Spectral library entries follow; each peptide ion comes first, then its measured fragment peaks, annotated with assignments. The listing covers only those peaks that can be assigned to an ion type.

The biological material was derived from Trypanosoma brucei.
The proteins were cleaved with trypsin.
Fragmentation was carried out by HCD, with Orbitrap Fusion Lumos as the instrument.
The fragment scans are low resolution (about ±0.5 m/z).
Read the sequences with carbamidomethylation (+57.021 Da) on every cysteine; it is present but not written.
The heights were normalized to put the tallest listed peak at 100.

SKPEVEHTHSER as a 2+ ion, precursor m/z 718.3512
(611.03,100) = y(10)(2+)
(1220.63,31) = y(10)
(1221.63,20) = y(10) M+1
(602.10,17) = y(10)-H2O(2+)
(766.42,15) = y(6)
(895.50,14) = y(7)
(994.54,13) = y(8)
(497.91,9) = y(8)(2+)
(629.38,8) = y(5)
(896.42,8) = y(7) M+1
(216.13,6) = b(2)
(528.29,6) = y(4)
(1123.60,6) = y(9)
(995.52,6) = y(8) M+1
(562.54,5) = y(9)(2+)
(199.12,5) = b(2)-NH3
(175.12,5) = y(1)
(391.25,4) = y(3)
(675.13,4) = y(11)(2+)
(767.45,4) = y(6) M+1
(630.39,3) = y(5) M+1
(709.56,3) = prec-H2O(2+)
(1124.54,3) = y(9) M+1
(198.14,2) = b(2)-H2O
(529.35,2) = y(4) M+1
(1203.62,2) = y(10)-NH3
(748.41,2) = y(6)-H2O
(877.41,2) = y(7)-H2O
Reliability: very strong